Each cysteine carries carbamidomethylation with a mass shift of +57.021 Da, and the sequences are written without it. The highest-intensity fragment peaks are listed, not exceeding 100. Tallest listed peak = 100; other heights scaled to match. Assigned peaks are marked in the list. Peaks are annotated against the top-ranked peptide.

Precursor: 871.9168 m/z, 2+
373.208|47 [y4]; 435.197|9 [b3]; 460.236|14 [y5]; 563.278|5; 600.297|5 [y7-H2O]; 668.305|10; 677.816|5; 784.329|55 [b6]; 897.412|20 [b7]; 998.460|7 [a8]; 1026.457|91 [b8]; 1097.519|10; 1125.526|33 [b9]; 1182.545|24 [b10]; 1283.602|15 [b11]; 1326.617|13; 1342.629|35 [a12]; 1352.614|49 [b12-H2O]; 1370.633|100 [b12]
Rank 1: RYDSFDIEVGTSPLGS (99%)
PTMs: none
Calculated mass: 1741.8159 Da
Error: +1.8 ppm
Matched intensity: 92%
Bonds covered: 8 of 15
Observed mass: 1741.819 Da
Residues whose order the peaks leave open: R1-D3, S4-D6, P13-S16

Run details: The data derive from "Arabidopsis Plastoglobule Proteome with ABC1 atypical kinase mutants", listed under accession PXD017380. Sample species: Arabidopsis thaliana. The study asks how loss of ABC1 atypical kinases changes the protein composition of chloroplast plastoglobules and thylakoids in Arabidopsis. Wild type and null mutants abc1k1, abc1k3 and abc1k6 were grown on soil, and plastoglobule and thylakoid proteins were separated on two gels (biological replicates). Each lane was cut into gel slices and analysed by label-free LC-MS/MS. Recorded for this sample: strain: Col-0; time: 2.5 weeks growth; medium: soil, 16 hour photoperiod. Proteins were proteolysed with trypsin. Tandem mass spectra were obtained on Q Exactive.